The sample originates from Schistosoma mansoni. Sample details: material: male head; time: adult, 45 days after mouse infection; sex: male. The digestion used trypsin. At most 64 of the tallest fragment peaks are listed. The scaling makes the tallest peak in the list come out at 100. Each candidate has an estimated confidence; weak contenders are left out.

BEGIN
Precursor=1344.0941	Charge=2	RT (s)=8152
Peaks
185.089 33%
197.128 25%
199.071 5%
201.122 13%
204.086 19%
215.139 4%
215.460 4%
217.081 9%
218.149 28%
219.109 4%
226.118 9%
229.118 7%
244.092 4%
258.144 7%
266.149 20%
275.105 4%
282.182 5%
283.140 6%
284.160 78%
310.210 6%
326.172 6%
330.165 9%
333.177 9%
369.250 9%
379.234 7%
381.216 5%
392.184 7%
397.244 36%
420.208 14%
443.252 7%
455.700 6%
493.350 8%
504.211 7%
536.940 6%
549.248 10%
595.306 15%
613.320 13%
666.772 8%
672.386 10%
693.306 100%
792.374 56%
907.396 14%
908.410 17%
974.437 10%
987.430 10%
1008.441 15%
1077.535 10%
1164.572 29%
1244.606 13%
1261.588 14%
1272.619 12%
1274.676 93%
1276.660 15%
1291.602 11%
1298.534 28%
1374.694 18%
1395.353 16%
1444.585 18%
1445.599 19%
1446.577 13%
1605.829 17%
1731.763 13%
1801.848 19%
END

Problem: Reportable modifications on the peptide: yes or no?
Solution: Yes, it bears carbamidomethylation on C11 and carbamidomethylation on C14.

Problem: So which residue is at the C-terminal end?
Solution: K = lysine.

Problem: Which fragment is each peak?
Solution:
218.149: y2 +AK
333.177: y3 +D
420.208: y4 +S
549.248: y5 +E
693.306: y7 +GS
792.374: y8 +V
907.396: y9 +D
1008.441: y10 +T
1444.585: y13 +FC[Carbamidomethyl]E
185.089: b2 +SP
284.160: b3 +V
397.244: b4 +L
613.320: b6 +SE
201.122: y2-NH3
266.149: b3-H2O
379.234: b4-H2O
595.306: b6-H2O
369.250: a4
197.128: int. PV
199.071: int. SE-H2O
217.081: int. SE
258.144: int. LGS
310.210: int. PVL
330.165: int. LSE
443.252: int. LSEL
1445.599: y13 isotope

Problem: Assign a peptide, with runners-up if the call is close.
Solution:
#1 SPVLSELGSNC[Carbamidomethyl]VFC[Carbamidomethyl]ETDVGSESDAK [0.99]

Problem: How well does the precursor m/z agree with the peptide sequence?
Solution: From the calculated m/z, 1344.0942, an error of -0.1 ppm follows.

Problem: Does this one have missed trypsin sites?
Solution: No missed sites.